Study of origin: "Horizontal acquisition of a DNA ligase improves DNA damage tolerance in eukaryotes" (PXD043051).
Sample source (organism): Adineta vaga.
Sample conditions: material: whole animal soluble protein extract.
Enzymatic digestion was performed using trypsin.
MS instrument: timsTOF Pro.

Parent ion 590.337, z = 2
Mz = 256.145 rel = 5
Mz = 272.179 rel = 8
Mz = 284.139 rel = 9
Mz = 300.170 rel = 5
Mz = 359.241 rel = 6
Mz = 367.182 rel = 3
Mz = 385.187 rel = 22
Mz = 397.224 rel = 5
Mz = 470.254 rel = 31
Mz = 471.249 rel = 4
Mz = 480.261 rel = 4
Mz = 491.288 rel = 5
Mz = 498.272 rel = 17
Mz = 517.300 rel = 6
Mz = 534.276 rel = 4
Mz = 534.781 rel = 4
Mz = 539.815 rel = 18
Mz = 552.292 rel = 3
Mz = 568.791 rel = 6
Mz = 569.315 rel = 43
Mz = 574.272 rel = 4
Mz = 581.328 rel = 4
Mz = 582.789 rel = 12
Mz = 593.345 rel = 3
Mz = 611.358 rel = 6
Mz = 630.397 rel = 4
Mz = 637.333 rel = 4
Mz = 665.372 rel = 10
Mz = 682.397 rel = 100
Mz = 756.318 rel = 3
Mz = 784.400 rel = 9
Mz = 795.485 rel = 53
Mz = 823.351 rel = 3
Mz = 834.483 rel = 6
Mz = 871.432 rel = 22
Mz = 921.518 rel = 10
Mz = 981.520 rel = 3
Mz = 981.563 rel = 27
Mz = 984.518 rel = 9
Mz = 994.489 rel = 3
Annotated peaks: {"y5": 569.32, "y6": 682.40, "y7": 795.49, "y8": 981.56, "y8(2+)": 491.29, "y9(2+)": 539.82, "b3": 385.19, "b4": 498.27, "b5": 611.36, "y5-NH3": 552.29, "y6-NH3": 665.37, "b3-H2O": 367.18, "b4-H2O": 480.26, "b5-H2O": 593.35, "parent-H2O(2+)": 581.33, "int PW-CO": 256.15, "int PW": 284.14, "int WL": 300.17, "int PWL": 397.22}
Candidate sequences: {"TPWLIIGSHR": "low, 50%", "TPWLIVGSHR(+14.02)": "low, 40%"}